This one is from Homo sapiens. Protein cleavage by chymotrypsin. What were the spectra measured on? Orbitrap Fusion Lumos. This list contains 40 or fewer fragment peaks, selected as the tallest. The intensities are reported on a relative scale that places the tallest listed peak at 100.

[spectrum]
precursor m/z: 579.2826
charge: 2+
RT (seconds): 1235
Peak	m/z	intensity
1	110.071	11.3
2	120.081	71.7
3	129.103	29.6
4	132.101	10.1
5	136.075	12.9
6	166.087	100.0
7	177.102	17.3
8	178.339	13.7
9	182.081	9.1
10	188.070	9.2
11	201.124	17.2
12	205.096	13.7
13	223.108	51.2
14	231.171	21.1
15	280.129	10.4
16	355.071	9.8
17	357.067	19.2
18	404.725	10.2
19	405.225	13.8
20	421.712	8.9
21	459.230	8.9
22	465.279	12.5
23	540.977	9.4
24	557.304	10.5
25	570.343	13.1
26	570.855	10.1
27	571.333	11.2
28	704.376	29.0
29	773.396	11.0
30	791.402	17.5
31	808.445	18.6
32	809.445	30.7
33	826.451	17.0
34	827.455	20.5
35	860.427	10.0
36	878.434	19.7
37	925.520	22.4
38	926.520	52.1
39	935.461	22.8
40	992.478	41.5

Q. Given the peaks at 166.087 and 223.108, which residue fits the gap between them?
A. For a gap of 57.021, the match is glycine (G), with residue mass 57.021.

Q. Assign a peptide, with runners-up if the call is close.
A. {"KGSLGGGFSSGGF": "very strong"}

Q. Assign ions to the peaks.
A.
120.08 imm. F
166.09 y1
201.12 internal SL
205.10 y2-H2O
223.11 y2
280.13 y3
459.23 b11-H2O^2
557.30 b7
704.38 b8
773.40 b9-H2O
791.40 b9
860.43 b10-H2O
878.43 b10
935.46 b11
992.48 b12

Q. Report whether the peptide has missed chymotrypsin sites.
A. missed=2; after L4 and F8.

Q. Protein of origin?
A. Keratin, type I cytoskeletal 10 (KRT10, P13645), residues 40 to 52.